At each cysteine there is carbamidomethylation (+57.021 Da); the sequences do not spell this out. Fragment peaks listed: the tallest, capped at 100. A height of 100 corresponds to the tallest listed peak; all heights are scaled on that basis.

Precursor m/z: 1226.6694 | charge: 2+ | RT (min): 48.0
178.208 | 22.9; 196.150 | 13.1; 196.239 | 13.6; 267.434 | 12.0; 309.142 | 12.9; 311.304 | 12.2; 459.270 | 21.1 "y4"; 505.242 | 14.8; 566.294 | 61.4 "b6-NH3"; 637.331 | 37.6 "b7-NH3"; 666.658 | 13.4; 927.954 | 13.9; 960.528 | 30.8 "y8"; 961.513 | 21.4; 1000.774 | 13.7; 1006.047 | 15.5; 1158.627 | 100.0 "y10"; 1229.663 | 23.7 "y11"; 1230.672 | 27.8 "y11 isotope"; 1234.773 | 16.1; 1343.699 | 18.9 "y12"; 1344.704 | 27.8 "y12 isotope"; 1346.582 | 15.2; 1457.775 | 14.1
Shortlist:
1) QVVANAALQTLNAPTPQYIGNIR 60%
2) anything else 40%

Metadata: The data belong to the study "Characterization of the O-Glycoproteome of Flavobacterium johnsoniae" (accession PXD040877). The material is from Flavobacterium johnsoniae UW101. The sample: strain: UW101; extract: SDS-PAGE gel bands, trypsin digest. Cleaved with trypsin. Mass spectrometer used: Orbitrap Fusion Lumos.